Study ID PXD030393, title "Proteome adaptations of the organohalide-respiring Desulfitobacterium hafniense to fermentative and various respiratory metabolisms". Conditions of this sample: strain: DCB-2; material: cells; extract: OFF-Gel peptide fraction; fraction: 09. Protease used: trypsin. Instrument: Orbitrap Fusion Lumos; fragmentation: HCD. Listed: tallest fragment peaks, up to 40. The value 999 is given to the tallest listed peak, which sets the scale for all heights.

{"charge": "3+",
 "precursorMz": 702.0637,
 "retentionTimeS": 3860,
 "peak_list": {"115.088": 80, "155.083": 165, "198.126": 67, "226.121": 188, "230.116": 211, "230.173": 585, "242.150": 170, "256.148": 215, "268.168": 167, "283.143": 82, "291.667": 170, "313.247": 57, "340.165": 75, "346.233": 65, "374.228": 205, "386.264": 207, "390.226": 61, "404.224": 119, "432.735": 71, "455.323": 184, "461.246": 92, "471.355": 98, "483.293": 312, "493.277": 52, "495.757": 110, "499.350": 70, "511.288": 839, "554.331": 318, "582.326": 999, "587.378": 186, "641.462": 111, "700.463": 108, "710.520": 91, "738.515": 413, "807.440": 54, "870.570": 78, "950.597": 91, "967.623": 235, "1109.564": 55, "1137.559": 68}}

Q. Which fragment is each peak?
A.
230.116: y2
587.378: y3
700.463: y4
870.570: y6
967.623: y7
374.228: b2
511.288: b3
256.148: b3^2+
582.326: b4
291.667: b4^2+
807.440: b6
404.224: b6^2+
432.735: b7^2+
461.246: b8^2+
1137.559: b10
950.597: y7-NH3
493.277: b3-H2O
495.757: b9-H2O^2+
346.233: a2
483.293: a3
554.331: a4
1109.564: a10
155.083: internal PG
198.126: internal PQ-CO
226.121: internal PQ
268.168: internal PGL
283.143: internal PQG
340.165: internal PQGG
455.323: internal K(tmt)P
471.355: internal IK(tmt)
641.462: internal GLIK(tmt)
738.515: internal PGLIK(tmt)
230.173: intact tag

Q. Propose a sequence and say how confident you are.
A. {"(tmt)-GSHAPQGGSEPGLIK(tmt)PN": "99%"}

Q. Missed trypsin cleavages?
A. No.

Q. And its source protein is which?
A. YdjI (Dhaf_3078, B8G040), residues 291 to 307.

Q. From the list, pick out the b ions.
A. b2, b3, b4, b6, b7, b8 and b10.

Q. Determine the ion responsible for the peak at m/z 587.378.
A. Peak m/z 587.378 -> y3: the last 3 residues (KPN), charge 1+.